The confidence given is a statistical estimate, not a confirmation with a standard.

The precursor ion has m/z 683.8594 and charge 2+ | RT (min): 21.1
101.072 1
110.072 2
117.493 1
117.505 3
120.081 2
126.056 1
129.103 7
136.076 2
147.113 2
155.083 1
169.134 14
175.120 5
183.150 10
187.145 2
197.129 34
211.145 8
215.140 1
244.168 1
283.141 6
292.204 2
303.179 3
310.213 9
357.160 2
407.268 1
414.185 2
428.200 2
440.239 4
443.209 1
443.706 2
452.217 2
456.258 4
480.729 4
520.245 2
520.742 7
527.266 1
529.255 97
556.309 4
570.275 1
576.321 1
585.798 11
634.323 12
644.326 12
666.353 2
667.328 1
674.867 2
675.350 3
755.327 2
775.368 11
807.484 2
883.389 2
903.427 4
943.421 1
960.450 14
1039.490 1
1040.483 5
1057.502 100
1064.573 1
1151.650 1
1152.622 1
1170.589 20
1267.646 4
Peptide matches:
* VPLPGQMGFHQR 99%
Molecular formula: C61H95N19O15S | Share of listed intensity explained: 88% | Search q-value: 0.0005 | Protein's organism: Methanococcus maripaludis | Observed mass: 1365.704 Da | Residues the ladder does not order: G8-F9
Fragment ions: imm. Q at 101.07, imm. H at 110.07, imm. F at 120.08, internal-PG at 155.08, a2 at 169.13, y1 at 175.12, internal-PL-CO at 183.15, b2 at 197.13, internal-PL at 211.15, internal-PGQ at 283.14, b3-H2O at 292.20, y2 at 303.18, b3 at 310.21, b4 at 407.27, internal-PGQM at 414.19, y3 at 440.24, y7-NH3^2+ at 443.71, y7^2+ at 452.22, y8^2+ at 480.73, y9-NH3^2+ at 520.74, y9^2+ at 529.26, y4-NH3 at 570.28, y10^2+ at 585.80, y11^2+ at 634.32, y5 at 644.33, parent-NH3^2+ at 675.35, y6 at 775.37, y7 at 903.43, y8-NH3 at 943.42, y8 at 960.45, y9-NH3 at 1040.48, y9 at 1057.50, y10 at 1170.59, y11 at 1267.65

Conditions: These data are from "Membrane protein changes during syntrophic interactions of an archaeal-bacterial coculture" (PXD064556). Species listed for the study: Nitratidesulfovibrio vulgaris str. Hildenborough and Methanococcus maripaludis S2. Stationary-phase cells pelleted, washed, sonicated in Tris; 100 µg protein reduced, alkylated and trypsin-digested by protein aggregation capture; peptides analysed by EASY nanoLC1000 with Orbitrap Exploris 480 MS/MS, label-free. Experimental condition: treatment: monoculture; material: whole cells; medium: CCMA medium, anaerobic, 37 °C; time: stationary phase. Proteolysis was carried out with trypsin. Peptides were fragmented with HCD and the spectra were recorded on Orbitrap Exploris 480.